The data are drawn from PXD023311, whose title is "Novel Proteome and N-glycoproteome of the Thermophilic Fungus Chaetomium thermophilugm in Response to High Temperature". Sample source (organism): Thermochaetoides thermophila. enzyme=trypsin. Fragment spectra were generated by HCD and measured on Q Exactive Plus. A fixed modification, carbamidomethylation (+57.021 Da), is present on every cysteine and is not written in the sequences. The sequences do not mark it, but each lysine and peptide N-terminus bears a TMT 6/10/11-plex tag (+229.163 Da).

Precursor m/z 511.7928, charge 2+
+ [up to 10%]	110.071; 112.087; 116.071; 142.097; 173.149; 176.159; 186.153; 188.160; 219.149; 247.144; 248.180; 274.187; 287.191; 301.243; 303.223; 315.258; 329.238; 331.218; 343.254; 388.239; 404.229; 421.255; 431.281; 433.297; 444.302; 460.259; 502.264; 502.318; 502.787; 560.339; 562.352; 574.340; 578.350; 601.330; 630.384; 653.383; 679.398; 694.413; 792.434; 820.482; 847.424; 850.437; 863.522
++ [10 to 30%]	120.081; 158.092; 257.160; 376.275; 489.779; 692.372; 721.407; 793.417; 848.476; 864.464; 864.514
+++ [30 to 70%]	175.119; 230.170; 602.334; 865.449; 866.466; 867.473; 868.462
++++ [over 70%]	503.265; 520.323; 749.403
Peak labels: {"175.12": "y1", "274.19": "y2", "421.26": "y3", "520.32": "y4", "692.37": "y6", "331.22": "b1", "388.24": "b2", "503.27": "b3", "602.33": "b4", "749.40": "b5", "848.48": "b6", "158.09": "y1-NH3", "257.16": "y2-NH3", "404.23": "y3-NH3", "303.22": "a1", "574.34": "a4", "721.41": "a5", "502.79": "prec-H2O++", "219.15": "int. VF-CO", "247.14": "int. VF", "112.09": "Imm-R-NH3", "120.08": "Imm-F", "230.17": "tag ion"}
Likeliest peptide: TGDVFVR 99%
Modifications: only the fixed ones
Elemental formula: C43[13C]4H76N11[15N]O13
Theoretical neutral mass: 1021.5759 Da
Error: -4.8 ppm
Bonds covered: 6 of 6
Protein: Exportin-T (CTHT_0070330, G0SHK4)
Residues the ladder does not order: none